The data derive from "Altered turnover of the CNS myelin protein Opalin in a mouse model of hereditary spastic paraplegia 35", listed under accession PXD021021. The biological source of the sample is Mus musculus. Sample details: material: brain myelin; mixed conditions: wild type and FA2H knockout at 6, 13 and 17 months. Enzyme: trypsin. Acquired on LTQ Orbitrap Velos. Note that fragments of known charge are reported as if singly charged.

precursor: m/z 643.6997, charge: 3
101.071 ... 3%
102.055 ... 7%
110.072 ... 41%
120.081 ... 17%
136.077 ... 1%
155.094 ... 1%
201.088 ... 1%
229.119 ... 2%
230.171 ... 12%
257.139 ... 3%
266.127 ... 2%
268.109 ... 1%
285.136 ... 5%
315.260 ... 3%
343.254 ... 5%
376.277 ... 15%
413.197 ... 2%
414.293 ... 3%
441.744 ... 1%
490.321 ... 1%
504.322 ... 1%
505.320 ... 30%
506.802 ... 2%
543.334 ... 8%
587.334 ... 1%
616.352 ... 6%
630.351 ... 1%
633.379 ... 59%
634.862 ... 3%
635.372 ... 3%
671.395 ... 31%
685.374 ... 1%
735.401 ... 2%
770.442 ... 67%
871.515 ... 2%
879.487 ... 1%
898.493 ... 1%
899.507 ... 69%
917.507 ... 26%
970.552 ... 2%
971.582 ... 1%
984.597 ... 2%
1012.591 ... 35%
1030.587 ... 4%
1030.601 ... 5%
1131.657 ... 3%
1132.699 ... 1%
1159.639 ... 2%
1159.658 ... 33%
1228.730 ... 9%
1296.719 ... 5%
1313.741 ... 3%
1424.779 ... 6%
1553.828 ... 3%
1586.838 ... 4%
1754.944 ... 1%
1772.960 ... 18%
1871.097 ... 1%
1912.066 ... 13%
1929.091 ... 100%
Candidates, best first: {"(+229.16)-IAEQVEIFHQEK(+229.16)": "firm, 99%"}
Monoisotopic mass: 1928.0773 Da
Error: -0.0 ppm
Intensity explained: 89%
Bond coverage: 11 of 11
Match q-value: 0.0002
Protein's organism: Mus musculus
Order not fixed by the main ion series: none
Peak labels: 376.277 [y1]; 505.320 [y2]; 633.379 [y3]; 770.442 [y4]; 917.507 [y5]; 1030.587 [y6]; 1159.639 [y7]; 1586.838 [y11]; 343.254 [b1]; 414.293 [b2]; 543.334 [b3]; 671.395 [b4]; 899.507 [b6]; 1012.591 [b7]; 1159.658 [b8]; 1296.719 [b9]; 1424.779 [b10]; 1553.828 [b11]; 616.352 [y3-NH3]; 685.374 [y9-NH3++]; 315.260 [a1]; 871.515 [a6]; 984.597 [a7]; 1131.657 [a8]; 1929.091 [precursor]; 201.088 [internal AE]; 229.119 [internal VE]; 257.139 [internal FH-CO]; 266.127 [internal HQ]; 285.136 [internal FH]; 413.197 [internal FHQ]; 101.071 [imm(Q)]; 102.055 [imm(E)]; 110.072 [imm(H)]; 120.081 [imm(F)]; 230.171 [tag ion]